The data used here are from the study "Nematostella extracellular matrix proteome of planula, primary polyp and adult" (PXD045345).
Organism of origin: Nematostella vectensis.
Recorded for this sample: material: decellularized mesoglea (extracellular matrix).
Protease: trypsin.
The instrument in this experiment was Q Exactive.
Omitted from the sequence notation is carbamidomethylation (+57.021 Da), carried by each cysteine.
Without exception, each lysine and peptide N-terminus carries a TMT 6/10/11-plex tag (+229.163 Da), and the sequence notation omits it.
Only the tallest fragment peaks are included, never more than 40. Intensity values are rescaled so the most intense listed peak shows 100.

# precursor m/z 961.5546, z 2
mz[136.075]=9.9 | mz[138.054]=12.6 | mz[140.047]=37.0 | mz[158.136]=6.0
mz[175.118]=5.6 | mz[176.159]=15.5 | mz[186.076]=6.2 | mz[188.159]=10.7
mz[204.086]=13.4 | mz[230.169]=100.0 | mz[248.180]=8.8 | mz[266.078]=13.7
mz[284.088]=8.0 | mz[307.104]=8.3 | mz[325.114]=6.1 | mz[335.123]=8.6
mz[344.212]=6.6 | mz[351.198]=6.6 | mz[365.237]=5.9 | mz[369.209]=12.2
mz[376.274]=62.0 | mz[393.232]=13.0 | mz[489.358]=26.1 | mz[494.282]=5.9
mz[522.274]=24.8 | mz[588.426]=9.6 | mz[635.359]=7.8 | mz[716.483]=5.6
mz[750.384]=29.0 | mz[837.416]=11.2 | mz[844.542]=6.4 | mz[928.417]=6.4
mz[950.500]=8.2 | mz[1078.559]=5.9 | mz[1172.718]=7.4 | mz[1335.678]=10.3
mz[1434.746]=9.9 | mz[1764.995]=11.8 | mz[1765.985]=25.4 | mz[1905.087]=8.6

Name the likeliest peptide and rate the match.
YEIDSLQQQVLK - near certain, 99%

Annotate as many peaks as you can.
230.169 cleaved tag; 376.274 y1; 750.384 b4; 489.358 y2; 522.274 b2; 393.232 b1; 837.416 b5; 136.075 immonium Y; 588.426 y3; 950.500 b6; 635.359 b3; 1172.718 y8; 844.542 y5; 1078.559 b7; 494.282 a2; 365.237 a1; 716.483 y4

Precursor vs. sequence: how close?
The m/z should be 961.5536 in theory, so the error is +1.1 ppm.

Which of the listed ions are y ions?
y1, y2, y3, y4, y5 and y8.

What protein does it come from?
Bardet-Biedl syndrome 7 protein homolog (NEMVEDRAFT_v1g103100, A7S3C1), residues 189 to 200.